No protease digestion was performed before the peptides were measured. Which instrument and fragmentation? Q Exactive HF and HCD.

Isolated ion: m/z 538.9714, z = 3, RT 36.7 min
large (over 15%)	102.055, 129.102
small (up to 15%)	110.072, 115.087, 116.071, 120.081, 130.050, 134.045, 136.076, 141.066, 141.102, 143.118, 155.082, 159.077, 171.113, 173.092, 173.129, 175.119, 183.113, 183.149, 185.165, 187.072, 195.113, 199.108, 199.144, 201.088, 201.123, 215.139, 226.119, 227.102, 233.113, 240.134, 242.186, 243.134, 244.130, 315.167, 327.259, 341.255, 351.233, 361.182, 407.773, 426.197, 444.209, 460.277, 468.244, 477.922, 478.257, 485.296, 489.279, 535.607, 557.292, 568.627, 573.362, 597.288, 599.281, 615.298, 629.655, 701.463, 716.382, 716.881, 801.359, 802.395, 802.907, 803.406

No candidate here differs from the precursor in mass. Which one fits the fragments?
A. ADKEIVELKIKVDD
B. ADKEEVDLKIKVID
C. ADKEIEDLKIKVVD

C, that is, ADKEIEDLKIKVVD. Number of matched b and y ions: 5 for A, 4 for B and 12 for C.

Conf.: high, 99%
Peaks accounted for:
| m/z | ion |
|---|---|
| 102.055 | imm E |
| 407.773 | y7^2+ |
| 573.362 | y5 |
| 233.113 | y2 |
| 134.045 | y1 |
| 444.209 | b4 |
| 159.077 | a2 |
| 801.359 | b7 |
| 187.072 | b2 |
| 460.277 | y4 |
| 557.292 | b5 |
| 351.233 | y6^2+ |
| 701.463 | y6 |
| 426.197 | b4-H2O |
| 315.167 | b3 |